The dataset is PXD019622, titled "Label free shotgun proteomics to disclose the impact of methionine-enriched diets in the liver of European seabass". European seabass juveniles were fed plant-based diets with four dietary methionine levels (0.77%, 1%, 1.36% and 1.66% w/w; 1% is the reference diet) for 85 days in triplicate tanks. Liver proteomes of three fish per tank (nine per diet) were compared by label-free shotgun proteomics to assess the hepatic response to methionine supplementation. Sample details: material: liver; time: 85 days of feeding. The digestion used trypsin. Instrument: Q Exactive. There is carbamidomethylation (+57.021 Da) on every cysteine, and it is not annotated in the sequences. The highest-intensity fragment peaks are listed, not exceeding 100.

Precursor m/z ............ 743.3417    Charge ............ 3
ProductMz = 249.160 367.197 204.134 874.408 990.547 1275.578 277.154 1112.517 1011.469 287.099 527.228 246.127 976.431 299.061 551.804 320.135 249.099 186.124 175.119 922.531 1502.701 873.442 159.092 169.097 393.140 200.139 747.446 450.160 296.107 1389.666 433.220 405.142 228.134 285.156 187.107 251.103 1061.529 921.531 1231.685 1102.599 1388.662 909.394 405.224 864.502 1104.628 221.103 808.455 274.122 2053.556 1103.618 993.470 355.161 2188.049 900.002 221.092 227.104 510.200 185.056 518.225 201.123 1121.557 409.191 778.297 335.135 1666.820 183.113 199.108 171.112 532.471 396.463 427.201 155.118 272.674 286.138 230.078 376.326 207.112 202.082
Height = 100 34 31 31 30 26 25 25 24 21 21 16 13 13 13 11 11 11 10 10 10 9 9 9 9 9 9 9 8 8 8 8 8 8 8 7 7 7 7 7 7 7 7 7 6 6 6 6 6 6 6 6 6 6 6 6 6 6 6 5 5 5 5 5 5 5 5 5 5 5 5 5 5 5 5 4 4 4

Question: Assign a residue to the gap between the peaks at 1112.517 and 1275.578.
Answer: Observed 163.061, residue mass 163.063, matched to tyrosine (Y).

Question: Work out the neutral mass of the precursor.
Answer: Applying (m/z − 1.00728) × 3 yields 2227.003 Da.

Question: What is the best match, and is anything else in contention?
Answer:
  LYGNDYNLYTHSFLCYGK, 0.99

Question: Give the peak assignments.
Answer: 186.12 -> y2-H2O, 187.11 -> y2-NH3, 200.14 -> internal-NL-CO, 202.08 -> internal-ND-CO, 204.13 -> y2, 221.09 -> internal-YG, 228.13 -> internal-NL, 230.08 -> internal-ND, 246.13 -> internal-LC-CO, 249.16 -> a2, 274.12 -> internal-LC, 277.15 -> b2, 287.10 -> internal-GND, 335.14 -> internal-YGN, 367.20 -> y3, 393.14 -> internal-NDY, 450.16 -> internal-YGND, 510.20 -> y4-NH3, 527.23 -> y4, 874.41 -> y7, 976.43 -> y16++, 1011.47 -> y8, 1112.52 -> y9, 1275.58 -> y10, 1388.66 -> y11, 1389.67 -> y11 isotope, 1502.70 -> y12

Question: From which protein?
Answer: Ectonucleoside triphosphate diphosphohydrolase 1 (entpd1, A0A8C4HEC3), residues 231 to 248.

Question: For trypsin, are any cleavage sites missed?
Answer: Zero missed sites.

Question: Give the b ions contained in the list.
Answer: b2.

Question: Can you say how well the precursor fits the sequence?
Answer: The calculated value is m/z 743.3421, and the resulting error is -0.5 ppm.